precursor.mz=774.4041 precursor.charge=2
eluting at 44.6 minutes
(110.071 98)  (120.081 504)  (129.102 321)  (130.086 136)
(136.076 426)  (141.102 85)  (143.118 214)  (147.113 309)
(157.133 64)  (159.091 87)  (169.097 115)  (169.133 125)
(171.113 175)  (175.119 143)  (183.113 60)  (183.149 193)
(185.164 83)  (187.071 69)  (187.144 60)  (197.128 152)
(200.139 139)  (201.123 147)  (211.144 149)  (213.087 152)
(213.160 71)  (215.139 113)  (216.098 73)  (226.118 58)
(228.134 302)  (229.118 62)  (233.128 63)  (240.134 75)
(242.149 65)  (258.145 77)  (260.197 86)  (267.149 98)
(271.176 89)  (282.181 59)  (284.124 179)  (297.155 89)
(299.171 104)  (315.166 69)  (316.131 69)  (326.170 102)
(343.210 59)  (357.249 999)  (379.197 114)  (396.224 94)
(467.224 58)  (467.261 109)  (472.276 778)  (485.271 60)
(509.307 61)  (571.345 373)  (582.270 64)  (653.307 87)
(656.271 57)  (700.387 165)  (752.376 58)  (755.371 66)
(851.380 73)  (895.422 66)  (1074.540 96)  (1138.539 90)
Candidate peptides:
1) GLGASVIVC(triox)EVDPIK (0.90)
Modifications: trioxidation on C9; Chemical formula: C66H114N16O24S; Calculated monoisotopic mass: 1546.7913 Da; Precursor error: +1.5 ppm; Share of listed intensity explained: 61%; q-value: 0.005
Matched peaks: 357.249: y3, 472.276: y4, 571.345: y5, 129.102: y1-18, 147.113: y1, 228.134: b3, 143.118: a2, 183.149: internal PI-28, 171.113: b2, 700.387: y6, 213.087: internal DP, 211.144: internal PI, 201.123: internal EV-28, 200.139: a3, 130.086: y1-17, 467.261: b6-18, 299.171: b4, 326.170: internal DPI, 271.176: a4, 260.197: y2, 185.164: internal VI-28, 258.145: internal ASV, 240.134: internal ASV-18, 851.380: y7, 216.098: internal GAS, 213.160: internal VI, 315.166: internal GASV, 242.149: internal LGA, 229.118: internal EV, 485.271: b6

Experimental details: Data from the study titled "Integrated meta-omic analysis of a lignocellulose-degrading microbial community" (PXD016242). The sample: organism: SEM1b microbial consortium (Ruminiclostridium thermocellum, Coprothermobacter proteolyticus, Methanothermobacter thermautotrophicus and others); material: cells from culture; medium: spruce cellulose medium; time: 18 h. Protease for the digest: trypsin. How were the spectra acquired? On Q Exactive, using HCD.